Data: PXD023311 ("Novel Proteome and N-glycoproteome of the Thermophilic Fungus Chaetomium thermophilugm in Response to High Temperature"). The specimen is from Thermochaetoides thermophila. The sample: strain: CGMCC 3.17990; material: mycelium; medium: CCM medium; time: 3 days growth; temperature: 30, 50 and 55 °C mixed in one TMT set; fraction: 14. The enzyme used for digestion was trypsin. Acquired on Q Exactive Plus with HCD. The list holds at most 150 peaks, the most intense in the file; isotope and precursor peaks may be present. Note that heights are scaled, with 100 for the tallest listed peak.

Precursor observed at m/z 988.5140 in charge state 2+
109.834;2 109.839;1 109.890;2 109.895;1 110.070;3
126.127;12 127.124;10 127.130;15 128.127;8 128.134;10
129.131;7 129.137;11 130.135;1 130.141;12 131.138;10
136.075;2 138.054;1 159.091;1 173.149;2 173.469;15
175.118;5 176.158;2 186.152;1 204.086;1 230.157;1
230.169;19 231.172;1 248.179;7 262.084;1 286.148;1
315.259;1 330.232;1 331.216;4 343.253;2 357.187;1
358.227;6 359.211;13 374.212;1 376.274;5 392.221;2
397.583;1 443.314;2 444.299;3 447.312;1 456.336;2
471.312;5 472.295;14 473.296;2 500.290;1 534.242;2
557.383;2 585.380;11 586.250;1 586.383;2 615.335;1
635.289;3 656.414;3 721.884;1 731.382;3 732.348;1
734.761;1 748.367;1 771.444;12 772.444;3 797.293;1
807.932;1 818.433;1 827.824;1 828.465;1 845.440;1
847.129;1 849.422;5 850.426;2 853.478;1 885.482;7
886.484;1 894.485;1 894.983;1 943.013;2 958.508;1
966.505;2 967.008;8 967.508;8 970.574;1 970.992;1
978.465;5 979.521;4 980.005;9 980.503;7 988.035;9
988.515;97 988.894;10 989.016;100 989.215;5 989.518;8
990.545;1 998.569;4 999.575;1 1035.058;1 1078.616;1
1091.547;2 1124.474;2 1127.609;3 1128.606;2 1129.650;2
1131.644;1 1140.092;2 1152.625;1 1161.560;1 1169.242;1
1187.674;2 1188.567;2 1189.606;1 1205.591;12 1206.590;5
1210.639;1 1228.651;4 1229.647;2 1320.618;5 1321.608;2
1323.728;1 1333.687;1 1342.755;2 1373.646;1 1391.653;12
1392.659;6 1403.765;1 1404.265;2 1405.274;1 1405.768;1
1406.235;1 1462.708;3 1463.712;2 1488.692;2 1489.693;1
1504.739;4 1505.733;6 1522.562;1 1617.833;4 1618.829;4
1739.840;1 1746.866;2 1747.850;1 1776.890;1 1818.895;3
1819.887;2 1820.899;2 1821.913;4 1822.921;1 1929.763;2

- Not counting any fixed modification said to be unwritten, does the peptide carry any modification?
  Yes. The peptide carries the following: a TMT 6/10/11-plex tag on the N-terminus and carbamidomethylation on C12.

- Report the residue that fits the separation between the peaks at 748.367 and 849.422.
  The peaks are 101.055 apart, matching threonine (T) with residue mass 101.048.

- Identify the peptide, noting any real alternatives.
  (tmt)-ELIADNIETITC(cam)AQR [high, 99%]

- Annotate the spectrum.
  126.127  tag reporter
127.124  tag reporter
127.130  tag reporter
128.127  tag reporter
128.134  tag reporter
129.131  tag reporter
129.137  tag reporter
130.135  tag reporter
130.141  tag reporter
131.138  tag reporter
175.118  y1
230.169  whole tag
231.172  whole tag M+1
262.084  int TC(cam)
286.148  y2-17
331.216  a1
357.187  y3-17
359.211  b1
374.212  y3
444.299  a2
472.295  b2
473.296  b2 M+1
534.242  y4
557.383  a3
585.380  b3
586.383  b3 M+1
635.289  y5
656.414  b4
748.367  y6
771.444  b5
772.444  b5 M+1
849.422  y7
850.426  y7 M+1
885.482  b6
886.484  b6 M+1
970.574  a7
978.465  y8
980.005  p-17^2+
980.503  p-17^2+ M+1
988.515  p^2+
989.016  p^2+ M+1
989.518  p^2+ M+2
998.569  b7
999.575  b7 M+1
1091.547  y9
1127.609  b8
1128.606  b8 M+1
1188.567  y10-17
1205.591  y10
1206.590  y10 M+1
1210.639  b9-18
1228.651  b9
1229.647  b9 M+1
1320.618  y11
1323.728  b10-18
1373.646  y12-18
1391.653  y12
1392.659  y12 M+1
1504.739  y13
1505.733  y13 M+1
1617.833  y14
1618.829  y14 M+1

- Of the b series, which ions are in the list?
  b1, b2, b3, b4, b5, b6, b7, b8 and b9.

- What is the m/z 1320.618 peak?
  m/z 1320.618 = y11; the last 11 residues (DNIETITCAQR), charge 1+.

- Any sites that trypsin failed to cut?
  Missed cleavages: none.